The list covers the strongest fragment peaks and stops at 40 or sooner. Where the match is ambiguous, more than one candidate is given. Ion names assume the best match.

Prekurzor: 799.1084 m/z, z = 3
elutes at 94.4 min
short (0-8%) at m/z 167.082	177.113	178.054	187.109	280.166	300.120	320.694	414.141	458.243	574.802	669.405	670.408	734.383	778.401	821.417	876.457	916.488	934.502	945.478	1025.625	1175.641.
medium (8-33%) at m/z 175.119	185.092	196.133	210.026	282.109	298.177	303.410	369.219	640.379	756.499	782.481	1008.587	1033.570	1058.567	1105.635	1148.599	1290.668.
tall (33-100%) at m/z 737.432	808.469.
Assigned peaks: 737.43 y7, 808.47 y8, 369.22 y7^2+, 1105.64 y11, 640.38 y6, 282.11 internal DPS-H2O, 175.12 y1, 1290.67 b12, 185.09 internal PS, 298.18 internal PSI, 1008.59 y10, 1058.57 b10-H2O, 945.48 b9-H2O, 1175.64 b11, 280.17 internal PSI-H2O, 300.12 internal DPS, 320.69 y6^2+, 167.08 internal PS-H2O, 876.46 b8, 187.11 internal SV
Assignment: (carb)-VPSVHELASLVDPSIAPPGPTLR
Conf.: 0.30
Precursor neutral mass: 2394.303 Da

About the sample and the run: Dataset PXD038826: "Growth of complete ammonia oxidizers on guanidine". Sample organism: Candidatus Nitrospira inopinata. Cleavage enzyme: trypsin. For these measurements the instrument was Q Exactive HF and fragmentation was done by HCD.